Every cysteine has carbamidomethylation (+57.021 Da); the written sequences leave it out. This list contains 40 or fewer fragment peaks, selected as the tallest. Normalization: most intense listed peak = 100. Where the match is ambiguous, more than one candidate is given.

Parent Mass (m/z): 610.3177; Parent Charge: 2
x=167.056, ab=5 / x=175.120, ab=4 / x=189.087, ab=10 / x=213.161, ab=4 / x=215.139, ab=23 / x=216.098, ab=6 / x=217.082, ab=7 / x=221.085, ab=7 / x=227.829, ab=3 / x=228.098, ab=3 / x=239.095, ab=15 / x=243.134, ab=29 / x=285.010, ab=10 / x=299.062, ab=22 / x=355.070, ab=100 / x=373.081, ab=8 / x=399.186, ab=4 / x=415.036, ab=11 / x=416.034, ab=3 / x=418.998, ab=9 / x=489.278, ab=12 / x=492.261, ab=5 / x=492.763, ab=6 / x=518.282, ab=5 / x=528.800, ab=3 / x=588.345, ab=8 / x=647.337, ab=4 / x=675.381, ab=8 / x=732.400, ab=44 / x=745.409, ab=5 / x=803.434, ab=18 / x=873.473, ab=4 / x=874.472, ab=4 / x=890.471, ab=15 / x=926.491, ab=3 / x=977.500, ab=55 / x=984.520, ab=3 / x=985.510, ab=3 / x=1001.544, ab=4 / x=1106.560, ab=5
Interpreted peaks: {"y1": 175.120, "y4": 489.278, "y5": 588.345, "y6": 675.381, "y7": 732.400, "y8": 803.434, "y9": 890.471, "y10": 977.500, "b2": 243.134, "b4-H2O": 399.186, "a2": 215.139, "int(ES-CO)": 189.087, "int(SQ)": 216.098, "int(ES)": 217.082}
Call: LESSAGSVSQVR, probability 0.99
Modifications: none
Precursor mass error: +0.3 ppm
Intensity explained: 49%
Bonds covered: 8 of 11

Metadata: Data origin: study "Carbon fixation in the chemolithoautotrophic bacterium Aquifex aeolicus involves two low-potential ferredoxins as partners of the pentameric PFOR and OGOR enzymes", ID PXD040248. The sample comes from Aquifex aeolicus. Experimental condition: strain: VF5; material: cells; medium: SME mineral medium with thiosulfate under H2/CO2; time: late exponential phase; extract: total protein extract (5% SDS), S-Trap digestion. Digestion was done with trypsin. How were the spectra acquired? On Q Exactive, using HCD.